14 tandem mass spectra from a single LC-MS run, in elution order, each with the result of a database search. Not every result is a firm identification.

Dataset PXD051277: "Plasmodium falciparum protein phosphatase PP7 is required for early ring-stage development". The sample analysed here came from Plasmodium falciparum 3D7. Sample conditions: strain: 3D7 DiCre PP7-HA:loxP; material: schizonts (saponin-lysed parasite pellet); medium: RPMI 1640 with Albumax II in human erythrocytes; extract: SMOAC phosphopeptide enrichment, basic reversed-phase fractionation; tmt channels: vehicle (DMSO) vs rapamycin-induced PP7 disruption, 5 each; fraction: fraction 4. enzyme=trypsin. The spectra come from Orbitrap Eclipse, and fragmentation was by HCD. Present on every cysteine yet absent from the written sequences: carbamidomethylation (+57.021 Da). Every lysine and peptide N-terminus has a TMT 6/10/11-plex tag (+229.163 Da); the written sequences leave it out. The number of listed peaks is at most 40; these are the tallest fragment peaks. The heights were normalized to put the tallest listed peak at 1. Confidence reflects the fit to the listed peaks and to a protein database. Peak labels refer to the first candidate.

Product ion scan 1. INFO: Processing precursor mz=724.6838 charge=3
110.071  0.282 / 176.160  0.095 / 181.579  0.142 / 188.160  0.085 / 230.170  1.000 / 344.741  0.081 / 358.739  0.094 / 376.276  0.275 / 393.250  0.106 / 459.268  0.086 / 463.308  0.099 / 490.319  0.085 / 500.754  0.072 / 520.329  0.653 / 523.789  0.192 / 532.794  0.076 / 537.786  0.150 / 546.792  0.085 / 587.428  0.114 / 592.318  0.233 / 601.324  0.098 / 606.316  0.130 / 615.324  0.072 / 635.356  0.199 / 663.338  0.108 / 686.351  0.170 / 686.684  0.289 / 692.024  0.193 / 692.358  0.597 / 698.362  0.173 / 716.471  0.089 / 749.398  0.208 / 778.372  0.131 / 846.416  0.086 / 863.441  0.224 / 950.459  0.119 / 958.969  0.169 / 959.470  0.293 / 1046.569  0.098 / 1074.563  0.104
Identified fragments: y1+ +K 376.276; y2+ +S 463.308; y3+ +G 520.329; y4+ +D 635.356; y5+ +N 749.398; y6+ +N 863.441; y7++ +H 500.754; b1+ +K 587.428; b2+ +E 716.471; b2++ 358.739; y6-NH3+ 846.416; b3-H3PO4++ 393.250; b5-H3PO4+ 1074.563; b5-H3PO4++ 537.786; b6-H3PO4++ 606.316; b7-H3PO4++ 663.338; precursor-H3PO4+++ 692.024; imm H 110.071; intact tag 230.170
Proposed sequence: KES(ph)CEHNNDGSK (0.99)
Molecular formula: C77[13C]12H146N22[15N]3O33PS; Error: +0.4 ppm; Share of listed intensity explained: 55%; Residues the ladder does not order: S3-E5

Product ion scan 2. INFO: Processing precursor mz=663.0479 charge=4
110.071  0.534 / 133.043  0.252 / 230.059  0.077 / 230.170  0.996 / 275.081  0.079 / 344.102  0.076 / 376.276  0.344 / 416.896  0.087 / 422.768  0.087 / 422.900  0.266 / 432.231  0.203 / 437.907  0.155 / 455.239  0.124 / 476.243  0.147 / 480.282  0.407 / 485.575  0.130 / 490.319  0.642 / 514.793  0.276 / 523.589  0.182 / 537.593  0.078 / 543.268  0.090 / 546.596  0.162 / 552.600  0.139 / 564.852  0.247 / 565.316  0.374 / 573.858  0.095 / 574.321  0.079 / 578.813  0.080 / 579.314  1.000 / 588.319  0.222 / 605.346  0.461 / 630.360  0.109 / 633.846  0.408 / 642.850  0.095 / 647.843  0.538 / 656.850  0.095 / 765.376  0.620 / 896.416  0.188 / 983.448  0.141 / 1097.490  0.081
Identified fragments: y1+ +K 376.276; y2+ +N 490.319; y3+ +D 605.346; y4+ +C 765.376; y5+ +M 896.416; y6+ +S 983.448; y7+ +N 1097.490; b3++ +QKE 422.768; b4++ +D 480.282; y3-NH3+ 588.319; b5-H3PO4++ 514.793; b6-H3PO4++ 579.314; b7-H3PO4++ 647.843; CN internal 275.081; imm H 110.071; imm C(cam) 133.043; intact tag 230.170
Proposed sequence: QKEDS(ph)EHCNSMCDNK (0.99)
Molecular formula: C94[13C]12H173N27[15N]3O40PS3; Error: -0.5 ppm; Share of listed intensity explained: 66%; Residues the ladder does not order: Q1-E3, S5-C8

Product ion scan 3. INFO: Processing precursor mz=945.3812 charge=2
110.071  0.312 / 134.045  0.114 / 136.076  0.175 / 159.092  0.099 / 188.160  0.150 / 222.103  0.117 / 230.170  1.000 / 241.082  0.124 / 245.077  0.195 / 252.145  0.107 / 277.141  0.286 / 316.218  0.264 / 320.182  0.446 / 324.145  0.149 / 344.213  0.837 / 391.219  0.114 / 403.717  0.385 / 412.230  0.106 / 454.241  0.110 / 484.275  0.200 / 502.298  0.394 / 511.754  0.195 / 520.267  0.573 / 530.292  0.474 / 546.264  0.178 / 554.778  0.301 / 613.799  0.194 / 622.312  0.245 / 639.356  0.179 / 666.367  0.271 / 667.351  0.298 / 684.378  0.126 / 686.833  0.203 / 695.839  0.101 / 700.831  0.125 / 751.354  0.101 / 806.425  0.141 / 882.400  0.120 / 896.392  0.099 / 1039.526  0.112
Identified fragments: y1+ +D 134.045; b1+ +N 344.213; b2+ +W 530.292; b3+ +H 667.351; b6+ +RTD 1039.526; b6++ 520.267; y2-H2O+ 245.077; b4-NH3+ 806.425; b6-NH3++ 511.754; b7-H3PO4++ 554.778; b9-H3PO4++ 700.831; a1+ 316.218; a2+ 502.298; a3+ 639.356; precursor-H3PO4++ 896.392; WH internal 324.145; imm H 110.071; imm Y 136.076; imm W 159.092; intact tag 230.170
Proposed sequence: NWHRTDS(ph)YEEED (0.99)
Molecular formula: C74[13C]4H110N20[15N]O32P; Error: +0.6 ppm; Share of listed intensity explained: 62%; Residues the ladder does not order: R4-D6, S7-E11

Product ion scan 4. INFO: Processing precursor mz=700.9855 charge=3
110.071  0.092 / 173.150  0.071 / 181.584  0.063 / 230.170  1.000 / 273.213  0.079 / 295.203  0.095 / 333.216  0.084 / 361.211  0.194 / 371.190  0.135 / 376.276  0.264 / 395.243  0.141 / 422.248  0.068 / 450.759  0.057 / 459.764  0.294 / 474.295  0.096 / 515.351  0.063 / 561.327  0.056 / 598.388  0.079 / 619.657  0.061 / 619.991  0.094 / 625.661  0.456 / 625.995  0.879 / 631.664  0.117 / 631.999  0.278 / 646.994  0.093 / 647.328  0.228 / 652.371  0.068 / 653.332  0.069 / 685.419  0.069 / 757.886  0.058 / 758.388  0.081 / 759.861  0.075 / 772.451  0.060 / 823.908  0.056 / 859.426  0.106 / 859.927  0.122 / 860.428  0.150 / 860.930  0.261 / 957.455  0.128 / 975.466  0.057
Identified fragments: y1+ +K 376.276; b1+ +M 361.211; b2+ +L 474.295; b3+ +S 561.327; y2-NH3+ 515.351; a1+ 333.216; intact tag 230.170
Proposed sequence: MLSES(ph)M(ox)DESSM(ox)RK (0.35); alternatively MLSESM(ox)DESS(ph)M(ox)RK (0.25); alternatively MLSESM(ox)DES(ph)SM(ox)RK (0.20)

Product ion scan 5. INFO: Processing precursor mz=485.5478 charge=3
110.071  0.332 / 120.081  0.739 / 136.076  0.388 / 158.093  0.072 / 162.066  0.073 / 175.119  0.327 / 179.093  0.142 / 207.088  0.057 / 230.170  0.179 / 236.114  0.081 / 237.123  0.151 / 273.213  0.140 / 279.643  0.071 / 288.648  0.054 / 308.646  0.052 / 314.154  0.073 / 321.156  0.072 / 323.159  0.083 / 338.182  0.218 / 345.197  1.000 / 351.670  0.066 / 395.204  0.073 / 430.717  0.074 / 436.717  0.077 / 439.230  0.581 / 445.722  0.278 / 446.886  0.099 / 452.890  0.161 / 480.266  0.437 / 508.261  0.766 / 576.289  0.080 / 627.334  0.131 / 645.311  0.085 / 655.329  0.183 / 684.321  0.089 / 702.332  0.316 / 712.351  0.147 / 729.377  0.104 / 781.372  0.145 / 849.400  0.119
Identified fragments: y1+ +R 175.119; y2+ +Y 338.182; y3+ +T 439.230; y4+ +H 576.289; y4++ 288.648; b1+ +D 345.197; b2+ +Y 508.261; b3+ +F 655.329; b4+ +G 712.351; y1-NH3+ 158.093; y2-NH3+ 321.156; y4-H2O++ 279.643; y5-H3PO4+ 645.311; y5-H3PO4++ 323.159; y6-H3PO4+ 702.332; y6-H3PO4++ 351.670; y7-H3PO4+ 849.400; b5-H3PO4+ 781.372; a2+ 480.266; a3+ 627.334; precursor-H3PO4+++ 452.890; imm H 110.071; imm F 120.081; imm Y 136.076; intact tag 230.170
Proposed sequence: DYFGS(ph)HTYR (0.99)
Molecular formula: C60[13C]4H89N15[15N]O21P; Error: -1.0 ppm; Share of listed intensity explained: 81%; Residues the ladder does not order: none

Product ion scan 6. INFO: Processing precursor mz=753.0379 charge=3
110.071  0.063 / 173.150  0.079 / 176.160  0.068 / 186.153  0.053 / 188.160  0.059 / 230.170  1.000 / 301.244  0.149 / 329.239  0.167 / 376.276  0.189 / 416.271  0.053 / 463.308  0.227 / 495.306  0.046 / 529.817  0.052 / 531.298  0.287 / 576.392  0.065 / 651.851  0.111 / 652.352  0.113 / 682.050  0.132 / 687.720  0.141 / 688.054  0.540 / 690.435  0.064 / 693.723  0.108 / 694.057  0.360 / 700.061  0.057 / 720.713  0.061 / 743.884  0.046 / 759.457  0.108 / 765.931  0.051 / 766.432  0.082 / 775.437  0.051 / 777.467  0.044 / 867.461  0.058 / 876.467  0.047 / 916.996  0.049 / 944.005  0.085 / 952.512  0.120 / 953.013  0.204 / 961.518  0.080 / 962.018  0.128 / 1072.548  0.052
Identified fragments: y1+ +K 376.276; y2+ +S 463.308; y3+ +I 576.392; y4+ +N 690.435; b1+ +V 329.239; b2+ +S 416.271; b3+ +D 531.298; b5++ +TK 495.306; y5-H3PO4+ 759.457; b6-H3PO4++ 529.817; b8-H3PO4++ 651.851; a1+ 301.244; intact tag 230.170; b8-H3PO4++ M+1 652.352
Proposed sequence: VSDTKS(ph)EDS(ph)NISK (0.95)
Molecular formula: C80[13C]12H158N19[15N]3O38P2; Error: +1.0 ppm; Share of listed intensity explained: 48%; Residues the ladder does not order: T4-K5, S6-S9

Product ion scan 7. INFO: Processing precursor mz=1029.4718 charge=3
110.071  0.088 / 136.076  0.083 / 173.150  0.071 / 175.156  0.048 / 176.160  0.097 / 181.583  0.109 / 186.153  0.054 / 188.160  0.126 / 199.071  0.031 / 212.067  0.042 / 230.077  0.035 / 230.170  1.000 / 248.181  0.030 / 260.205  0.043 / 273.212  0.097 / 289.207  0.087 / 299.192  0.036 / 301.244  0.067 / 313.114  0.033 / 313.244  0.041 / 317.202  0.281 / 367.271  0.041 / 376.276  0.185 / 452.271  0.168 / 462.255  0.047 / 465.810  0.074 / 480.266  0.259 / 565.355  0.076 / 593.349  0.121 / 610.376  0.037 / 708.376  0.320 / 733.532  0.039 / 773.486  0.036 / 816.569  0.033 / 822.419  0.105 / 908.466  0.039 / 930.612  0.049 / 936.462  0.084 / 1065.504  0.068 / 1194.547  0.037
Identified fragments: y1+ +K 376.276; y2+ +K 733.532; y2++ 367.271; b1+ +S 317.202; b2+ +Y 480.266; b3+ +L 593.349; b4+ +D 708.376; b5+ +N 822.419; b6+ +N 936.462; b7+ +E 1065.504; b8+ +E 1194.547; b2-H2O+ 462.255; a1+ 289.207; a2+ 452.271; a3+ 565.355; a6+ 908.466; DN internal 230.077; imm Y 136.076; intact tag 230.170
Proposed sequence: SYLDNNEENS(ph)EQM(ox)NDNMKK (0.60); alternatively SYLDNNEENS(ph)EQMNDNM(ox)KK (0.40)

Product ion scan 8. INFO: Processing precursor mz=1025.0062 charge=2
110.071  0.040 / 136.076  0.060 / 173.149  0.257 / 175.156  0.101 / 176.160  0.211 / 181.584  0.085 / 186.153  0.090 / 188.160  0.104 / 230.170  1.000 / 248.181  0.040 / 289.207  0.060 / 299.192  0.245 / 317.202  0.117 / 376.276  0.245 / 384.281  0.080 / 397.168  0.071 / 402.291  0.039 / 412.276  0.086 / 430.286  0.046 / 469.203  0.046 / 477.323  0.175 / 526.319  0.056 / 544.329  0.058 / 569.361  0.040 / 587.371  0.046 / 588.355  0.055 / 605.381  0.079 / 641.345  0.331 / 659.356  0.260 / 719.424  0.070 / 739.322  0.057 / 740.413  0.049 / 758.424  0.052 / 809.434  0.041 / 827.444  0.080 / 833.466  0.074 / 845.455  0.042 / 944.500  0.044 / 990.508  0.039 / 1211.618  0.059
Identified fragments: y1+ +K 376.276; y2+ +T 477.323; y3+ +Q 605.381; y4+ +N 719.424; y5+ +N 833.466; y8+ +SYQ 1211.618; b1+ +S(ph) 397.168; b4+ +LND 739.322; y3-H2O+ 587.371; y3-NH3+ 588.355; y6-NH3+ 944.500; b2-H3PO4+ 412.276; b3-H3PO4+ 526.319; b4-H3PO4+ 641.345; b5-H3PO4+ 740.413; b6-H3PO4+ 827.444; b7-H3PO4+ 990.508; imm Y 136.076; intact tag 230.170
Proposed sequence: S(ph)LNDVSYQNNQTK (0.75); alternatively SLNDVS(ph)YQNNQTK (0.15)

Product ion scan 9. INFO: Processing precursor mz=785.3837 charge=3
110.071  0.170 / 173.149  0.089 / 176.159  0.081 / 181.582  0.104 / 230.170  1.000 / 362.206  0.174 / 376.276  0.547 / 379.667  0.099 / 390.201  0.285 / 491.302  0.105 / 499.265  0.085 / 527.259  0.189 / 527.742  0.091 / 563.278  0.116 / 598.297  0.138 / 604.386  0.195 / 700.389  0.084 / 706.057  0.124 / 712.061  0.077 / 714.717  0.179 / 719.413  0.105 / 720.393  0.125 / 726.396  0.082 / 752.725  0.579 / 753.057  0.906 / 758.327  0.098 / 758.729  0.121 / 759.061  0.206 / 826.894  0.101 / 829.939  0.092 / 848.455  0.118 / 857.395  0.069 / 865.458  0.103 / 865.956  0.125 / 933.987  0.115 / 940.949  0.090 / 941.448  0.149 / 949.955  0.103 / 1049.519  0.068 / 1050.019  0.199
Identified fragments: y1+ +K 376.276; y2+ +D 491.302; y3+ +I 604.386; y4+ +D 719.413; y5+ +E 848.455; b1+ +C 390.201; b2+ +H 527.259; b3+ +A 598.297; b4+ +C 758.327; b4++ 379.667; b5+ +V 857.395; y11-H3PO4++ 700.389; y13-H3PO4++ 829.939; y14-H3PO4++ 865.458; y15-H3PO4++ 933.987; b8-H3PO4++ 527.742; b13-H3PO4++ 826.894; b15-H3PO4++ 940.949; a1+ 362.206; a2+ 499.265; precursor-H3PO4+++ 752.725; imm H 110.071; intact tag 230.170; precursor-H3PO4+++ M+1 753.057; y14-H3PO4++ M+1 865.956; b15-H3PO4++ M+1 941.448
Proposed sequence: CHACVGGT(ph)VVREDIDK (0.99)
Molecular formula: C89[13C]8H163N26[15N]2O33PS2; Error: -1.4 ppm; Share of listed intensity explained: 78%; Residues the ladder does not order: G6-R11

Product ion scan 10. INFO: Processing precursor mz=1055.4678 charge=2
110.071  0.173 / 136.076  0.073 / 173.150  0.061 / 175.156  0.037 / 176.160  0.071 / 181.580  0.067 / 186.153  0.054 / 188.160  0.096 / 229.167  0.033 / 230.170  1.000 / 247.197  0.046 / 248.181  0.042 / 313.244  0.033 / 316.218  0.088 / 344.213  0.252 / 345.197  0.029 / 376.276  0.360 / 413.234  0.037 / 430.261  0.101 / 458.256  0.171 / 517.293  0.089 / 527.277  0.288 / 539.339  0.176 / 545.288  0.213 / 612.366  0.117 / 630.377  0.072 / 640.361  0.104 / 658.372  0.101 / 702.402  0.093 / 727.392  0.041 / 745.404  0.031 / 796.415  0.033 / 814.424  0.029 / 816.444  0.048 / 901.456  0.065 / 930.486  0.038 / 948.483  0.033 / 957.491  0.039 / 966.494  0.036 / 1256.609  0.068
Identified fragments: y1+ +K 376.276; y2+ +Y 539.339; y3+ +Y 702.402; y4+ +N 816.444; y5+ +N 930.486; b1+ +N 344.213; b2+ +N 458.256; b3+ +S 545.288; b4+ +I 658.372; b5+ +S 745.404; b3-H2O+ 527.277; b4-H2O+ 640.361; b5-H2O+ 727.392; b6-H3PO4+ 814.424; b7-H3PO4+ 901.456; a1+ 316.218; a2+ 430.261; a3+ 517.293; a4+ 630.377; imm Y 136.076; intact tag 230.170
Proposed sequence: NNSISS(ph)ST(ph)NNYYK (0.50); alternatively NNSISSS(ph)T(ph)NNYYK (0.30); alternatively NNSISS(ph)S(ph)TNNYYK (0.10); alternatively NNSIS(ph)SST(ph)NNYYK (0.05)

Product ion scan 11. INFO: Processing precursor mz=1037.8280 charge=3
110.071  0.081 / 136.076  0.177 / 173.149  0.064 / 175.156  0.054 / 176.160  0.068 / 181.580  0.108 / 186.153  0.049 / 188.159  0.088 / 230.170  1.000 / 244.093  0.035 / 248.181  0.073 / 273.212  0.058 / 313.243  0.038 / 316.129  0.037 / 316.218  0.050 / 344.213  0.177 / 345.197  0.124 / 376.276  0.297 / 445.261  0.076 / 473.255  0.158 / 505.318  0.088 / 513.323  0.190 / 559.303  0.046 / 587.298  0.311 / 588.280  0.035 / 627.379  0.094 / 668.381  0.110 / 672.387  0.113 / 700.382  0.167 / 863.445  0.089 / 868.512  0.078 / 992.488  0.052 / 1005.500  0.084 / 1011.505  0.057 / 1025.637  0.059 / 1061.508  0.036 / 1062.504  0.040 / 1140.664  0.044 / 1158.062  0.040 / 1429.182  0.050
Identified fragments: y1+ +K 376.276; y2+ +E 505.318; y3+ +Y 668.381; y4+ +K 1025.637; y4++ 513.323; y5+ +D 1140.664; y6++ +I 627.379; b1+ +N 344.213; b2+ +E 473.255; b3+ +N 587.298; b4+ +I 700.382; b5+ +Y 863.445; b6+ +E 992.488; y12-H3PO4++ 1011.505; b7-H3PO4+ 1061.508; a1+ 316.218; a2+ 445.261; a3+ 559.303; a4+ 672.387; EN internal 244.093; imm Y 136.076; intact tag 230.170; b7-H3PO4+ M+1 1062.504
Proposed sequence: NENIYES(ph)YEEYDIDKYEK (0.65); alternatively NENIYESYEEY(ph)DIDKYEK (0.20); alternatively NENIYESY(ph)EEYDIDKYEK (0.10)

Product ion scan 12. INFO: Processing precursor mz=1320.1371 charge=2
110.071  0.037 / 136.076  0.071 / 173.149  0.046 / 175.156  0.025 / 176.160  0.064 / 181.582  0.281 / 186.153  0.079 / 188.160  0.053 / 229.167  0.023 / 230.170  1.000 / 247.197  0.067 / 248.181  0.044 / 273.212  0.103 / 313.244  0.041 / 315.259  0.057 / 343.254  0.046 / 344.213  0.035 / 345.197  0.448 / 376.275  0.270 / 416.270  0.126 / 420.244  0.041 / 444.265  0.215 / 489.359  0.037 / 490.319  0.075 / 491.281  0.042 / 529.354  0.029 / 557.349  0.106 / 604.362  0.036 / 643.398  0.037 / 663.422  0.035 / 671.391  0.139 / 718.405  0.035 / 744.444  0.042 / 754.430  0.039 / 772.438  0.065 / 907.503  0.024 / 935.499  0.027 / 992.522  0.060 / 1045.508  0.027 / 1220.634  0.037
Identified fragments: y1+ +K 376.275; y2+ +N 490.319; y3+ +N 604.362; y4+ +N 718.405; b1+ +D 345.197; b2+ +V 444.265; b3+ +L 557.349; b4+ +N 671.391; b5+ +T 772.438; b6+ +Y 935.499; b7+ +G 992.522; b9+ +ID 1220.634; y7-H3PO4+ 1045.508; b5-H2O+ 754.430; a2+ 416.270; a3+ 529.354; a4+ 643.398; a5+ 744.444; a6+ 907.503; imm Y 136.076; intact tag 230.170
Proposed sequence: DVLNTYGIDYLS(ph)EENNNK (0.75); alternatively DVLNTYGIDY(ph)LSEENNNK (0.25)

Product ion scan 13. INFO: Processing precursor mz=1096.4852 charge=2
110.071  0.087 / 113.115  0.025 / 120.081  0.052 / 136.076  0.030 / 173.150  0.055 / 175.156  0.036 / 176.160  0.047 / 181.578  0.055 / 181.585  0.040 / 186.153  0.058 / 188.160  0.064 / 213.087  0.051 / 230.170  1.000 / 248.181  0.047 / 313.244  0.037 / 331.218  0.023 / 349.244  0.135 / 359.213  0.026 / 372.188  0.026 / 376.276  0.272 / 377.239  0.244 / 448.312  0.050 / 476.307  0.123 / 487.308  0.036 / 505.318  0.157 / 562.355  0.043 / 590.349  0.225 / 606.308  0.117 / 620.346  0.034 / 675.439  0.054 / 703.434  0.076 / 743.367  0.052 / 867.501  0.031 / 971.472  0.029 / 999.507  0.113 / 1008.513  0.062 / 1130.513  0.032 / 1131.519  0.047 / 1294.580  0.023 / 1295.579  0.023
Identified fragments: y1+ +K 376.276; y2+ +E 505.318; y3+ +D 620.346; b1+ +F 377.239; b2+ +V 476.307; b3+ +N 590.349; b4+ +I 703.434; y2-H2O+ 487.308; a1+ 349.244; a2+ 448.312; a3+ 562.355; a4+ 675.439; imm F 120.081; imm Y 136.076; intact tag 230.170
Proposed sequence: FVNIY(ph)S(ph)SNEEDEK (0.40); alternatively FVNIYS(ph)S(ph)NEEDEK (0.35); alternatively FVNIY(ph)SS(ph)NEEDEK (0.25)

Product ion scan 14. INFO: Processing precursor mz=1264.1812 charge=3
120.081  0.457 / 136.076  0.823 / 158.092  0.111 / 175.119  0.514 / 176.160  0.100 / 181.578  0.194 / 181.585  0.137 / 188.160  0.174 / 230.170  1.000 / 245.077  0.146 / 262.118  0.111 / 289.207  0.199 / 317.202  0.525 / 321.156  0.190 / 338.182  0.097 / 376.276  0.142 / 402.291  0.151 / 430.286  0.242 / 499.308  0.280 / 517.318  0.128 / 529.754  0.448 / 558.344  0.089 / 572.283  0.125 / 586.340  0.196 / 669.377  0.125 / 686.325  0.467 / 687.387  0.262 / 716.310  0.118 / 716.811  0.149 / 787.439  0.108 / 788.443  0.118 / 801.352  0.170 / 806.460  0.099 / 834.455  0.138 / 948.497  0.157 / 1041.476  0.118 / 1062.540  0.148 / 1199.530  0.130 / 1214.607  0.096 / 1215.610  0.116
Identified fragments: y1+ +R 175.119; y2+ +Y 338.182; y4+ +SF 572.283; y5+ +N 686.325; y6+ +D 801.352; y8++ +TR 529.754; y11++ +EED 716.310; b1+ +S 317.202; b2+ +L 430.286; b3+ +S 517.318; y1-NH3+ 158.092; y2-NH3+ 321.156; y8-NH3+ 1041.476; b3-H2O+ 499.308; b4-H3PO4+ 586.340; b5-H3PO4+ 687.387; b6-H3PO4+ 834.455; b7-H3PO4+ 948.497; b8-H3PO4+ 1062.540; a1+ 289.207; a2+ 402.291; DE internal 245.077; FN internal 262.118; imm F 120.081; imm Y 136.076; intact tag 230.170; y11++ M+1 716.811
Proposed sequence: SLSS(ph)TFNNIDEYYYS(ph)ADEEDTRDNSFYR (0.20); alternatively SLSS(ph)TFNNIDEYYY(ph)SADEEDTRDNSFYR (0.15); alternatively SLSS(ph)TFNNIDEYY(ph)YSADEEDTRDNSFYR (0.15); alternatively SLSS(ph)TFNNIDEY(ph)YYSADEEDTRDNSFYR (0.15)